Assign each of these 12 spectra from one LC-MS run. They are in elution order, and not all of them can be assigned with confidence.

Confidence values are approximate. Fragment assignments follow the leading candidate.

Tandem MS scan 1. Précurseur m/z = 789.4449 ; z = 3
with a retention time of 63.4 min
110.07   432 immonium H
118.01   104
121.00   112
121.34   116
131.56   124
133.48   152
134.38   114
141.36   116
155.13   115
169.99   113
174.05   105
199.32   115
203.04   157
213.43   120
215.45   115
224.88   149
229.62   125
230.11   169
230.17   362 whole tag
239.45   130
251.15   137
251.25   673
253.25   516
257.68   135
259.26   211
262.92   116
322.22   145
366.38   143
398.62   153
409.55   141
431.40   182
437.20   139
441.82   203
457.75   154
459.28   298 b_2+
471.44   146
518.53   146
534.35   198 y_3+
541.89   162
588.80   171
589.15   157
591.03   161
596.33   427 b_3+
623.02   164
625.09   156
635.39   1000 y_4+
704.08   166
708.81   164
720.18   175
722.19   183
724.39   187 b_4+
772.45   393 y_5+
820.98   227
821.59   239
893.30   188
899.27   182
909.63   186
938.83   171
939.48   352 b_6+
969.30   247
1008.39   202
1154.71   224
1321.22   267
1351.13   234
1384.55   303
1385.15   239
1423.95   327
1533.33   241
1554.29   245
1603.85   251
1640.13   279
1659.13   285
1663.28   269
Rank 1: (tmt)-TQHQNTITQVTIHTGTK(tmt)
Confidence: probable, 90%
Precursor mass error: +0.4 ppm

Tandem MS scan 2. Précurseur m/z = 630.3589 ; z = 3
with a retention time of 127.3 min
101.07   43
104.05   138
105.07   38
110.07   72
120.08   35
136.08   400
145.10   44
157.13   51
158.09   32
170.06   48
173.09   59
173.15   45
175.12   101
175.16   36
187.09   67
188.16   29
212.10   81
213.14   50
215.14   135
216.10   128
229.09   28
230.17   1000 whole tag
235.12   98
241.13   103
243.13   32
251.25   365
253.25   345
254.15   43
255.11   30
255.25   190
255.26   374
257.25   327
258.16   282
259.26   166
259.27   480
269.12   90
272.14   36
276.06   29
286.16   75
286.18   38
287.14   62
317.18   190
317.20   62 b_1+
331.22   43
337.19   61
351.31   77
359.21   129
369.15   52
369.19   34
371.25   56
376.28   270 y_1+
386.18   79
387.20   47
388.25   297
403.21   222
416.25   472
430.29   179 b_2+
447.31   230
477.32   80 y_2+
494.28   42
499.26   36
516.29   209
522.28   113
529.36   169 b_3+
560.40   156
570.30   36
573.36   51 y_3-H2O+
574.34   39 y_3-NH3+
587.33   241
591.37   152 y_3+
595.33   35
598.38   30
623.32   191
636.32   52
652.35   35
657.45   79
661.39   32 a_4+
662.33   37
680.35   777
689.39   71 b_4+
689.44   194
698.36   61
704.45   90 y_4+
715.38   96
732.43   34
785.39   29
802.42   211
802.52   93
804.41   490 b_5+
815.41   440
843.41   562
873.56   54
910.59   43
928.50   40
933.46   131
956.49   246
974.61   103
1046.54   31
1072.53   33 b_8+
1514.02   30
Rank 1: (tmt)-SLVC(cam)DPNGLLNTK(tmt)
Confidence: probable, 90%
Precursor mass error: +2.9 ppm
Probable second peptide in the scan: (tmt)-EYTGYLMSQAIGGNR [z=3] - y_1+ 175.12, y_4+ 403.21, y_5+ 516.29, b_2+ 522.28, y_6+ 587.33, b_3+ 623.32, b_4+ 680.35, y_7+ 715.38, y_8+ 802.42, b_5+ 843.41, y_9+ 933.46, b_6+ 956.49, y_10+ 1046.54

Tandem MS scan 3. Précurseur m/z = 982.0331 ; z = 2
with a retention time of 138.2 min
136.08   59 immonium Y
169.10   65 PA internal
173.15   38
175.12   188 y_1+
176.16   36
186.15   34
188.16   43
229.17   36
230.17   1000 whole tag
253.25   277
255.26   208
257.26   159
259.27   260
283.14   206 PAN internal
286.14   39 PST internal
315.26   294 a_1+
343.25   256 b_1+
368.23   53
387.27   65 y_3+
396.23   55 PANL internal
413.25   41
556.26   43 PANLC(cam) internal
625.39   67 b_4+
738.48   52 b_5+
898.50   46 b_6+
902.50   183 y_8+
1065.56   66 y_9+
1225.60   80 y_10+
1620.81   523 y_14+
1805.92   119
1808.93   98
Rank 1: (tmt)-LPANLC(cam)YPSTTEVLR
Confidence: confident, 99%
Precursor mass error: +3.5 ppm

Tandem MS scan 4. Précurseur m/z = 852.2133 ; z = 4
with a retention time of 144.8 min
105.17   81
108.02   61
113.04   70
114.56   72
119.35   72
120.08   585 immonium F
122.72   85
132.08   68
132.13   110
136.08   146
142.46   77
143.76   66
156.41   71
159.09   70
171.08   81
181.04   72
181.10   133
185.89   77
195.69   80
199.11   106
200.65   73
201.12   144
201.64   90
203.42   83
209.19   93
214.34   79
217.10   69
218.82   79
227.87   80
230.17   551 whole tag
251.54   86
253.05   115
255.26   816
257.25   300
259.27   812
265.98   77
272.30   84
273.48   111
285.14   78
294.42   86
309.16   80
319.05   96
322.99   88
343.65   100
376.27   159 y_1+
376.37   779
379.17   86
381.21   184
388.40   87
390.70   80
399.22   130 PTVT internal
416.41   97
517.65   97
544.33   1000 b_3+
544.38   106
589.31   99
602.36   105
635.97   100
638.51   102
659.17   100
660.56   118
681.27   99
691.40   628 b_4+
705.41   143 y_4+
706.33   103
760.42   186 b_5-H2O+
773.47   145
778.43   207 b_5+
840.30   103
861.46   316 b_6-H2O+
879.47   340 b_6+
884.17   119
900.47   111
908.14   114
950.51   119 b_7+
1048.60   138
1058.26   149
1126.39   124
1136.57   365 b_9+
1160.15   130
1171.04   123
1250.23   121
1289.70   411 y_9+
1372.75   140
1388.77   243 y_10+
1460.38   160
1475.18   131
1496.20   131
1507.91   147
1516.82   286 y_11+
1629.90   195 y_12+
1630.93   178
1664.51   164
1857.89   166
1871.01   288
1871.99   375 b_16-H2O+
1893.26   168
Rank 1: (tmt)-SQVFSTAADNQPTVTIQVLEGERPMTK(tmt)
Confidence: probable, 90%
Precursor mass error: +6.6 ppm

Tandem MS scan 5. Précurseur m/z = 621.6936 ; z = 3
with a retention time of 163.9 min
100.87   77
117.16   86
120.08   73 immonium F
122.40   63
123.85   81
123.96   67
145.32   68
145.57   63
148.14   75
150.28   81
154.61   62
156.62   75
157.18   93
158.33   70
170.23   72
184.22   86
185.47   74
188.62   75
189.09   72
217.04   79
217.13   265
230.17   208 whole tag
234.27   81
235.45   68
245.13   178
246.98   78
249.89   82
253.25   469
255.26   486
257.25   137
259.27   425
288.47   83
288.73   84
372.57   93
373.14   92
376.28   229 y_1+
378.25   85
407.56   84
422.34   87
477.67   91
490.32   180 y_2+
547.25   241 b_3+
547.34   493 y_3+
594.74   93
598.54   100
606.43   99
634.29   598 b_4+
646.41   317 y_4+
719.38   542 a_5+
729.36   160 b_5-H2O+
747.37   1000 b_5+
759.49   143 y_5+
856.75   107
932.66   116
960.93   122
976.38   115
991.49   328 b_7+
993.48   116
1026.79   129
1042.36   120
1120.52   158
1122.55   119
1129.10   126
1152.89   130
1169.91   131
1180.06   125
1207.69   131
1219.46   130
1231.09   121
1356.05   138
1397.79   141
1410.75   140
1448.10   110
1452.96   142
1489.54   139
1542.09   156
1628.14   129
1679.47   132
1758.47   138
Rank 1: (tmt)-SDDSIPFLLVGNK(tmt)
Confidence: confident, 99%
Precursor mass error: +1.9 ppm

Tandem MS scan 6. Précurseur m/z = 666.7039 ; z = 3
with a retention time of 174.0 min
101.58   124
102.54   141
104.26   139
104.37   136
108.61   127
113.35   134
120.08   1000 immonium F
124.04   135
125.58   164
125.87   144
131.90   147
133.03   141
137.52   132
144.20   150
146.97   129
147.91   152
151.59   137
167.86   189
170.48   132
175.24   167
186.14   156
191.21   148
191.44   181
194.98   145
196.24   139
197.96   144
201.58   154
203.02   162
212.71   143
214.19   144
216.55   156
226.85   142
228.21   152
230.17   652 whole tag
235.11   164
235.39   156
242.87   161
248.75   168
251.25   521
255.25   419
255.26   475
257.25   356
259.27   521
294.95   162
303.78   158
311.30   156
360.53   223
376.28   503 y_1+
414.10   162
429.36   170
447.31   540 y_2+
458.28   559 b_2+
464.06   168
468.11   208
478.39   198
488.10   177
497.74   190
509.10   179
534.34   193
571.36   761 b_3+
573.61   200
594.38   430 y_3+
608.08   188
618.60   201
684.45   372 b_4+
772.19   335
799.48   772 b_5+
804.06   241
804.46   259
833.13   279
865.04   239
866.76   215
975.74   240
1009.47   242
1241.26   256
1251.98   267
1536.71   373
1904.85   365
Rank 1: (tmt)-IDLIDFDGNTAFAK(tmt)
Confidence: confident, 99%
Precursor mass error: +1.2 ppm

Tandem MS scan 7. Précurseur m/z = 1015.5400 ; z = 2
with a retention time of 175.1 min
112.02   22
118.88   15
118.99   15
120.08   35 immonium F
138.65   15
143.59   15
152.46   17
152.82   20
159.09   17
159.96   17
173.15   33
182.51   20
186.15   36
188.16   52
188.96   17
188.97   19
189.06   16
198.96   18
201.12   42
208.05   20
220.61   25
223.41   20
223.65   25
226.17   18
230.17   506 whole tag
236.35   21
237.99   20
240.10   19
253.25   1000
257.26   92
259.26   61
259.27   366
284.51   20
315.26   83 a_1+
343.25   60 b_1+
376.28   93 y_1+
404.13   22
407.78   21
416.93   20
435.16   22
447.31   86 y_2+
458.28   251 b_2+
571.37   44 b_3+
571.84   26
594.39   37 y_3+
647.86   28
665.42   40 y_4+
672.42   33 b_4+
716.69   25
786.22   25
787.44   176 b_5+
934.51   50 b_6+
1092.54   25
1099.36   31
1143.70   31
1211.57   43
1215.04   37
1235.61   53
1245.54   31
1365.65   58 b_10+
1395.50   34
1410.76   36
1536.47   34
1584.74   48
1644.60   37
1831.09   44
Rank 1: (tmt)-IDLTDFEGNMAFAK(tmt)
Confidence: confident, 99%
Precursor mass error: +2.9 ppm

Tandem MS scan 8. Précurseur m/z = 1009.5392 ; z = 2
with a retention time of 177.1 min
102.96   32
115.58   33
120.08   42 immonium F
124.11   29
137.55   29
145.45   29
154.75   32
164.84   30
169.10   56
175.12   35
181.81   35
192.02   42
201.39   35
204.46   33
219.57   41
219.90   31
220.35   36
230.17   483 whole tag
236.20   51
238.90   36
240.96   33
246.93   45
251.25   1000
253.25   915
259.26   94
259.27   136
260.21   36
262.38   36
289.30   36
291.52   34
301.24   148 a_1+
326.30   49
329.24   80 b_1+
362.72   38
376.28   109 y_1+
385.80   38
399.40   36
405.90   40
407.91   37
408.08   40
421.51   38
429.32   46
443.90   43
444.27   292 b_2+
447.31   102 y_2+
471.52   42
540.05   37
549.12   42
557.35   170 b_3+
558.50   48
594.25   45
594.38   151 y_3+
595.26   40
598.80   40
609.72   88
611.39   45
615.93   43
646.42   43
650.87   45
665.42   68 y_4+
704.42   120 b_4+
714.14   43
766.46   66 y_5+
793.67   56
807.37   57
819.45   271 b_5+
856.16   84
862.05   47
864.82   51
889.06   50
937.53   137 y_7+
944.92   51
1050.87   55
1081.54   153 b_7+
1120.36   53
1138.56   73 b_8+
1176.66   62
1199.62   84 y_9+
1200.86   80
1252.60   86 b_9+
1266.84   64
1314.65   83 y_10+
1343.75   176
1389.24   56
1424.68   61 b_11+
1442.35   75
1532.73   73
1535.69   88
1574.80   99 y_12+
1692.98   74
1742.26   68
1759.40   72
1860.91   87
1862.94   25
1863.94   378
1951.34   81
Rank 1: (tmt)-VDLFDFDGNTAFAK(tmt)
Confidence: confident, 99%
Precursor mass error: +3.8 ppm

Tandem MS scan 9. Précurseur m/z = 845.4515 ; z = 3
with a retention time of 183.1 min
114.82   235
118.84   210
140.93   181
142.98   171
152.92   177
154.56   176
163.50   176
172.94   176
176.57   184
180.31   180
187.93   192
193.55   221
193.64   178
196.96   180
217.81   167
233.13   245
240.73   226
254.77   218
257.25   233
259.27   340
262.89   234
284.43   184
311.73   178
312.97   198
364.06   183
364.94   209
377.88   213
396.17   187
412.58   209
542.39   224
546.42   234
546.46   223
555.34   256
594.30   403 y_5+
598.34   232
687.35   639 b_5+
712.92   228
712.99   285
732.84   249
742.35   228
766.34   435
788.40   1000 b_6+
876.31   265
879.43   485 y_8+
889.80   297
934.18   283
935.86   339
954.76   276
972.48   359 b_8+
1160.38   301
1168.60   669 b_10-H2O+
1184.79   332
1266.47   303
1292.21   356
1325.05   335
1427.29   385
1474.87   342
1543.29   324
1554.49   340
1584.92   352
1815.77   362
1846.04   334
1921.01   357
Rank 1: (tmt)-GSTPDTPSLTIVSAVLGDAGQYR
Confidence: probable, 90%
Precursor mass error: +3.9 ppm

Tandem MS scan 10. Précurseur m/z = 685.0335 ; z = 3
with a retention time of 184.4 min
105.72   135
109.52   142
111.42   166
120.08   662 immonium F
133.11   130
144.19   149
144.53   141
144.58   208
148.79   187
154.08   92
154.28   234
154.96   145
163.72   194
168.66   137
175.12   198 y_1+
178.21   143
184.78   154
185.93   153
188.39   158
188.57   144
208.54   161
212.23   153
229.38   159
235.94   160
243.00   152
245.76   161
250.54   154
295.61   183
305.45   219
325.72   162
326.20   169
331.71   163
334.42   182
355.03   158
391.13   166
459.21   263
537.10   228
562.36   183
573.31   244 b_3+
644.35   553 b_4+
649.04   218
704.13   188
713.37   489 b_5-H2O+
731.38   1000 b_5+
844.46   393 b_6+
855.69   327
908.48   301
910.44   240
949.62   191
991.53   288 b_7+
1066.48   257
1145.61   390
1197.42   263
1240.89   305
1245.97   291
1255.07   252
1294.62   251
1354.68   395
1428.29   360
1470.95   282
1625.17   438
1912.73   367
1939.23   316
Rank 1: (tmt)-VDEASLFLLQASDM(ox)LR
Confidence: probable, 90%
Precursor mass error: +1.1 ppm

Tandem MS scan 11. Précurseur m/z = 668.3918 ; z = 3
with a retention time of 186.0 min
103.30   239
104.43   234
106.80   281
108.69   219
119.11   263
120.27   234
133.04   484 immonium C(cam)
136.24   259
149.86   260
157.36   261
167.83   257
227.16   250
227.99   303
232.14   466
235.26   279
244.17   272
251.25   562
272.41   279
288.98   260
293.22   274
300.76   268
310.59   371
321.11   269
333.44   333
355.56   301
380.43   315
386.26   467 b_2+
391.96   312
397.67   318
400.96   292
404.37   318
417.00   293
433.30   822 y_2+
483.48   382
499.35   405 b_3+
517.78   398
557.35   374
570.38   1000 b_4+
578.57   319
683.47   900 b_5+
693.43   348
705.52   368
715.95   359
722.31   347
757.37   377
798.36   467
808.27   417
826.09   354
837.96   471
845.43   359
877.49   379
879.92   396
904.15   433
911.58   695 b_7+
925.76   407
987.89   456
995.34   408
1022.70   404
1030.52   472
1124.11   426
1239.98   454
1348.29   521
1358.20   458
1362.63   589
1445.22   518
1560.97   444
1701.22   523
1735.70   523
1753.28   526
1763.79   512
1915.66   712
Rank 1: (tmt)-GVLAILDEAC(cam)LSVGK(tmt)
Confidence: probable, 90%
Precursor mass error: -0.1 ppm

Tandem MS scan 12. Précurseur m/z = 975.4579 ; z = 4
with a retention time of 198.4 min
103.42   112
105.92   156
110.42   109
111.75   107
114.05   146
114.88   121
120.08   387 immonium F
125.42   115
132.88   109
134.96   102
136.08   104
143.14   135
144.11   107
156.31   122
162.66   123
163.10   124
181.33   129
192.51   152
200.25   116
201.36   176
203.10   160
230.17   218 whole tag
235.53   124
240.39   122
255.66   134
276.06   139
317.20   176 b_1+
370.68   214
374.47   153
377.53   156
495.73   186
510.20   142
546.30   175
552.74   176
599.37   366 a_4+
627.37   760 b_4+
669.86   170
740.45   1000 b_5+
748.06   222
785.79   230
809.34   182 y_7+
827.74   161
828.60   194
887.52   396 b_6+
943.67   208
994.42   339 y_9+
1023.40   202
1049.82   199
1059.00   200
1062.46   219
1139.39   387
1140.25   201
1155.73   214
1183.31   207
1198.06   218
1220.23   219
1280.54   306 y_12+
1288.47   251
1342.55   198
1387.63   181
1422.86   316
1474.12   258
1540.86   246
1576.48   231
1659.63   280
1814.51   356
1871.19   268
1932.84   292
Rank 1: (tmt)-SPNVIFADC(cam)DLDTAVAAAQEAVMTNAGQC(cam)C(cam)VAGSR
Confidence: possible, 60%

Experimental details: The origin of the sample is Mytilus galloprovincialis. Conditions of this sample: run type: fraction series; material: hemocytes; tmt mix: 5 control and 5 Vibrio splendidus infected pools; fraction: high pH fraction 6. The proteins underwent trypsin digestion. MS used: LTQ Orbitrap Elite.